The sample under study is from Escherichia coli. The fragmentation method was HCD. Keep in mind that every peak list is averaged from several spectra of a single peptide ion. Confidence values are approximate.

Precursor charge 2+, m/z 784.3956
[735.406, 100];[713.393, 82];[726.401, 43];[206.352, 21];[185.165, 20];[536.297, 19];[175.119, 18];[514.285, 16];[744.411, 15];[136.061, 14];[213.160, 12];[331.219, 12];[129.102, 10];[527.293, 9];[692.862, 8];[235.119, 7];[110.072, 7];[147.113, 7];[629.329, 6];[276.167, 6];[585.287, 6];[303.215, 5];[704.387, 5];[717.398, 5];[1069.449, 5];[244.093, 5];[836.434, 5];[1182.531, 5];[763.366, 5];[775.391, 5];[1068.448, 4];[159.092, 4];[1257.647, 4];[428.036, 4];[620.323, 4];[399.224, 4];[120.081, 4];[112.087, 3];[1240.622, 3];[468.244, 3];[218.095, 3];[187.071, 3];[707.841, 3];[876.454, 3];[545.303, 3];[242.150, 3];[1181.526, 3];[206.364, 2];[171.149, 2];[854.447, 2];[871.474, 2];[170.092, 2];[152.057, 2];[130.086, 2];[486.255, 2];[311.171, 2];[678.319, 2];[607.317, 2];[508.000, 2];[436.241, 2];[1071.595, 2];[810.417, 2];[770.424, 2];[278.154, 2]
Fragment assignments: 175.119 y1+ +R; 331.219 y2+ +R; 585.287 y9++; 678.319 y11++ +AD; 213.160 b2+ +LV; 399.224 b4+ +AD; 486.255 b5+ +S; 770.424 y6-H3PO4+; 871.474 y7-H3PO4+; 436.241 y7-H3PO4++; 1071.595 y9-H3PO4+; 536.297 y9-H3PO4++; 1257.647 y11-H3PO4+; 629.329 y11-H3PO4++; 468.244 b5-H2O+; 185.165 a2+; 735.406 p-H3PO4++; 775.391 p-H2O++; 527.293 int QLER; 112.087 imm R-NH3
Leading candidate: LVADSITS[+79.9663]QLERR
Confidence: 80%
Runners-up: LVADSIT[+79.9663]SQLERR (20%)
These differ only in where the modification sits.